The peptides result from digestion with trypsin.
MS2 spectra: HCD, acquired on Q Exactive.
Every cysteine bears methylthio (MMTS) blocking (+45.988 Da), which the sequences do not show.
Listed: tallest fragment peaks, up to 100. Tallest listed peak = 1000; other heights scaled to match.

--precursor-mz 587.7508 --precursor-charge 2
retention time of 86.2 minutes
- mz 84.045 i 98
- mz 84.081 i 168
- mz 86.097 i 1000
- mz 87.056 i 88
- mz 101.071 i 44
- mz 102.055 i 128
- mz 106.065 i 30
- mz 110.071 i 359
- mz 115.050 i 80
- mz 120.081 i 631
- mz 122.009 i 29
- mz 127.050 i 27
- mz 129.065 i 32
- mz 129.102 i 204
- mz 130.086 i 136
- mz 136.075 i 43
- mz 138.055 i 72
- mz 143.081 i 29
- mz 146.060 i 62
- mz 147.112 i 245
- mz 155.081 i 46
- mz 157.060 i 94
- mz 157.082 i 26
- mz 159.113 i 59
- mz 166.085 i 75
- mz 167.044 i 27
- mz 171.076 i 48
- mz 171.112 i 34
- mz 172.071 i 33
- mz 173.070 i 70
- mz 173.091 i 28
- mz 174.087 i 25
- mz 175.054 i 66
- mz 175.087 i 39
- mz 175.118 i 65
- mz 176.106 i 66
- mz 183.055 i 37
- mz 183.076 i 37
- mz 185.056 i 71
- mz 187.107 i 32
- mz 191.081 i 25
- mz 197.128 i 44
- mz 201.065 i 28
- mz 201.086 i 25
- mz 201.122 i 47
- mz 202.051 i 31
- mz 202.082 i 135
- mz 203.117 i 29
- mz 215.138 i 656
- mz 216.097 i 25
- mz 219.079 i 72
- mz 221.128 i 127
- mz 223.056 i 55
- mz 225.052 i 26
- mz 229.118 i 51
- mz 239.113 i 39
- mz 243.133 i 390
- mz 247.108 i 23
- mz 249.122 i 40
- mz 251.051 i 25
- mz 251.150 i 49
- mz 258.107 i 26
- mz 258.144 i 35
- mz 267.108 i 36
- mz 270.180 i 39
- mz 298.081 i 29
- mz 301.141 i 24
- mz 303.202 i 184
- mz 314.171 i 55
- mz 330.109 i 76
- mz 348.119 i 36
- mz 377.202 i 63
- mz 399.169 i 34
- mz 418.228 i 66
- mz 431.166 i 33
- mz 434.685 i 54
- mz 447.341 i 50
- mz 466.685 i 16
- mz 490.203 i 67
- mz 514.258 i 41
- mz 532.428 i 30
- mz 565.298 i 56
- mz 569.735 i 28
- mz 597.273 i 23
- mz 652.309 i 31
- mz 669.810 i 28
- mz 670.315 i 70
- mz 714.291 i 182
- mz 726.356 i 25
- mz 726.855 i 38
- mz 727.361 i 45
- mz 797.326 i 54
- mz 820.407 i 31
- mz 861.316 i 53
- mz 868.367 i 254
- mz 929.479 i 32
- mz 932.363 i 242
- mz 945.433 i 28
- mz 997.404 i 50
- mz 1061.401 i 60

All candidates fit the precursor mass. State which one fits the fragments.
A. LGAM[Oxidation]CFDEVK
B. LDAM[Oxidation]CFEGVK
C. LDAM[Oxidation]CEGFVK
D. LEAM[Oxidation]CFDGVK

D, that is, LEAM[Oxidation]CFDGVK. Ion matches (b and y): 3 for A, 4 for B, 3 for C and 11 for D.

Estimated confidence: very high, 99%
Matched peaks: 86.097: Imm-L/I, 215.138: a2, 120.081: Imm-F, 243.133: b2, 868.367: y8-CH4SO, 147.112: y1, 932.363: y8, 129.102: y1-H2O, 303.202: y3, 714.291: y6, 84.081: Imm-K-NH3, 130.086: y1-NH3, 102.055: Imm-E, 84.045: Imm-E-H2O, 330.109: internal-EAM[Oxidation]-H2O, 219.079: internal-AM[Oxidation], 418.228: y4, 1061.401: y9, 565.298: y5, 314.171: b3, 434.685: y8-CH4SO^2+, 797.326: y7-CH4SO, 997.404: y9-CH4SO, 183.076: internal-EA-H2O, 348.119: internal-EAM[Oxidation], 399.169: y7-CH4SO^2+, 431.166: y7^2+, 173.091: internal-EA-CO, 201.086: internal-EA, 466.685: y8^2+